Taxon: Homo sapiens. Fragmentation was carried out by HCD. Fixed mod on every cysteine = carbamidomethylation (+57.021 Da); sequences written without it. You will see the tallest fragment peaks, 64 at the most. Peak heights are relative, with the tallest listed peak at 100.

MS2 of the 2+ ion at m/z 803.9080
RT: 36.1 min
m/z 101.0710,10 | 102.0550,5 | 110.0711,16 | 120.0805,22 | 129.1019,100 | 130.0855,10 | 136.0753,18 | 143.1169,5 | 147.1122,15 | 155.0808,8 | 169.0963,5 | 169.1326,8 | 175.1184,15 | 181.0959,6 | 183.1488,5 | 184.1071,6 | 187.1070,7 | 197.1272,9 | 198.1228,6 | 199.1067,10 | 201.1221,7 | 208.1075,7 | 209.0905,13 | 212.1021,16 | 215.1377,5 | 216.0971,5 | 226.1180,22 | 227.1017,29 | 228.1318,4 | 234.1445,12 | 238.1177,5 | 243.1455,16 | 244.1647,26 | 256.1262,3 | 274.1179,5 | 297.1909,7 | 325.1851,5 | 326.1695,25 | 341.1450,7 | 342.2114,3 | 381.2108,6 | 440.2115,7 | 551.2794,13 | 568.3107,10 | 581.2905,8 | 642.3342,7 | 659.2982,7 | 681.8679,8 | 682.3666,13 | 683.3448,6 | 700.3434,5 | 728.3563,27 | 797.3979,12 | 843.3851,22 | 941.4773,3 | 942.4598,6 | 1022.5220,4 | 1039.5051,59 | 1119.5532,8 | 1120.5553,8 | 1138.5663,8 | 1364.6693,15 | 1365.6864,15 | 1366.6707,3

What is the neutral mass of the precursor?
Neutral mass: 1605.801 Da; formula: (m/z − 1.00728) × 2.

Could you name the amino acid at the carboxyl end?
Lysine, symbol K.

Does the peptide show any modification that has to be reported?
Yes, the peptide is modified: deamidation on N8.

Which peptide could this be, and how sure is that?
{"KNPEVPVN[Deamidated]FAEFSK": 0.99}

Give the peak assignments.
102.06 is imm. E; 120.08 is imm. F; 129.10 is y1-18; 130.09 is y1-17; 147.11 is y1; 226.12 is b2-17; 234.14 is y2; 243.15 is b2; 326.17 is internal PEV; 341.15 is internal NPE; 381.21 is y3; 440.21 is internal NPEV; 551.28 is b5-17; 568.31 is b5; 581.29 is y5; 659.30 is internal PVN[Deamidated]FAE; 728.36 is y6; 843.39 is y7; 942.46 is y8; 1039.51 is y9; 1120.56 is y10-18; 1138.57 is y10; 1364.67 is y12

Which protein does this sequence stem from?
High mobility group protein B3 (HMGB3, O15347), residues 30 to 43.